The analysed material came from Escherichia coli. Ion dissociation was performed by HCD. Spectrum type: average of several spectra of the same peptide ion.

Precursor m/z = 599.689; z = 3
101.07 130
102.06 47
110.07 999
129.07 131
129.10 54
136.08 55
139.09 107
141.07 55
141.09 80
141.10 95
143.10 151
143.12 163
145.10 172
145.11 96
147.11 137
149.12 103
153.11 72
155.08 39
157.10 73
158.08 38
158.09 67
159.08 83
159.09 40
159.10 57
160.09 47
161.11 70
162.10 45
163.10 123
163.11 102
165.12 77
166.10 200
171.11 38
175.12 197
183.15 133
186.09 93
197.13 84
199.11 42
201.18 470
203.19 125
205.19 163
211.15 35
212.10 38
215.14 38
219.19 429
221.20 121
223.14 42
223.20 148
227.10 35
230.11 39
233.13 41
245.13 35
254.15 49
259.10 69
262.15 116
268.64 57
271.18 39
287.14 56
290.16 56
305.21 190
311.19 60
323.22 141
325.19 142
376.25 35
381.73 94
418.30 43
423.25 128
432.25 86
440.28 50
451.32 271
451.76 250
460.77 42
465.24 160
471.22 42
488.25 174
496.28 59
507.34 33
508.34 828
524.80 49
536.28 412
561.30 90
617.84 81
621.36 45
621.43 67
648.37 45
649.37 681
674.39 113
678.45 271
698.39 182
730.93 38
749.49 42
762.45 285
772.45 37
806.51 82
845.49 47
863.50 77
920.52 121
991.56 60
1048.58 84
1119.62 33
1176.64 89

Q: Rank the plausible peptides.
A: [iTRAQ8plex]-C[Carbamidomethyl]AIITGAGAGIGK[iTRAQ8plex] (almost certain, 99%)

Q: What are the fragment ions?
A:
451.32 → y1
508.34 → y2
621.43 → y3
678.45 → y4
749.49 → y5
806.51 → y6
465.24 → b1
536.28 → b2
649.37 → b3
762.45 → b4
863.50 → b5
920.52 → b6
991.56 → b7
1048.58 → b8
1119.62 → b9
1176.64 → b10
845.49 → b5-H2O
186.09 → int GAG
212.10 → int TGA-H2O
230.11 → int TGA
287.14 → int TGAG
305.21 → intact tag

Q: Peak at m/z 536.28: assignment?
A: At m/z 536.28: b2, corresponding to the first 2 residues (CA), charge 1+.

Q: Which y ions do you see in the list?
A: y1, y2, y3, y4, y5 and y6.

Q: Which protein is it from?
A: 7alpha-hydroxysteroid dehydrogenase (hdhA, P0AET8), residues 13 to 25.